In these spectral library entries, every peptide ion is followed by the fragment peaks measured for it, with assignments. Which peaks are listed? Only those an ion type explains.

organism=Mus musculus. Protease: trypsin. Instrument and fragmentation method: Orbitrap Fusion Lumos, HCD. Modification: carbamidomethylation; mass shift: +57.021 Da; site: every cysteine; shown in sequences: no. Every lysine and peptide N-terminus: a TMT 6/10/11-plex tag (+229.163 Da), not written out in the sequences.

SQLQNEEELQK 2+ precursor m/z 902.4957
230.170 100 intact tag
289.207 11 a_1
317.202 30 b_1
376.276 53 y_1
417.266 16 a_2
427.250 9 b_2-18
445.261 68 b_2
487.308 8 y_2-17
504.335 42 y_2
530.350 23 a_3
558.345 45 b_3
617.419 37 y_3
658.409 12 a_4
686.403 50 b_4
728.450 4 y_4-18
746.461 27 y_4
772.451 6 a_5
800.446 31 b_5
857.492 5 y_5-18
875.503 30 y_5
893.491 25 prec-18^2+
893.983 57 prec-17^2+
929.489 38 b_6
986.534 7 y_6-18
1004.546 23 y_6
1030.536 12 a_7
1041.505 5 b_7-17
1058.531 44 b_7
1101.562 11 y_7-17
1118.589 40 y_7
1159.579 18 a_8
1170.547 11 b_8-17
1187.573 73 b_8
1228.637 7 y_8-18
1229.622 19 y_8-17
1246.647 29 y_8
1272.663 7 a_9
1300.658 36 b_9
1359.732 25 y_9
1400.718 5 a_10
1411.689 4 b_10-17
1428.716 25 b_10
1470.765 5 y_10-17
1487.789 10 y_10
Confidence: 99%